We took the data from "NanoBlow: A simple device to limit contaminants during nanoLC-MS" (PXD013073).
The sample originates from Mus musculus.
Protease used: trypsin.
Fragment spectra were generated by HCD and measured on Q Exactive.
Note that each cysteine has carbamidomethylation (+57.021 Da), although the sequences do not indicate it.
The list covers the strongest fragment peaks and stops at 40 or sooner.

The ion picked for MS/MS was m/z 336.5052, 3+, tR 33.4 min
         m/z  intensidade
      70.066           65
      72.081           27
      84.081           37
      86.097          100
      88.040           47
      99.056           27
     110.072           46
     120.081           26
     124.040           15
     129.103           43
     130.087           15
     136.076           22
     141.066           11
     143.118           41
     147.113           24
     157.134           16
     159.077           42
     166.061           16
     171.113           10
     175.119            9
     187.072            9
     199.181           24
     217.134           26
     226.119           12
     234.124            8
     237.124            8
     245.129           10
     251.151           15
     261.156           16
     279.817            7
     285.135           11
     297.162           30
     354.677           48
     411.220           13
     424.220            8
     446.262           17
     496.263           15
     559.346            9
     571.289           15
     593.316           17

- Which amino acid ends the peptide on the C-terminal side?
  Residue: lysine (K).

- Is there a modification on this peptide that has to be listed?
  Negative.

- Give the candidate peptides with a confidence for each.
  DAIHFYNK
Certainty: secure

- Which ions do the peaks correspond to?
  - 84.081: K-NH3 immonium
- 86.097: L/I immonium
- 88.040: a1
- 110.072: H immonium
- 120.081: F immonium
- 129.103: y1-H2O
- 130.087: y1-NH3
- 136.076: Y immonium
- 147.113: y1
- 159.077: a2
- 187.072: b2
- 251.151: internal-IH
- 261.156: y2
- 285.135: internal-HF
- 354.677: y5++
- 411.220: y6++
- 424.220: y3
- 571.289: y4

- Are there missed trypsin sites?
  There are none.

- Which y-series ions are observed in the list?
  y1, y2, y3, y4, y5 and y6.

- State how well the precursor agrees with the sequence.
  +6.5 ppm, based on a calculated m/z of 336.5030.

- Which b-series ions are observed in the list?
  b2.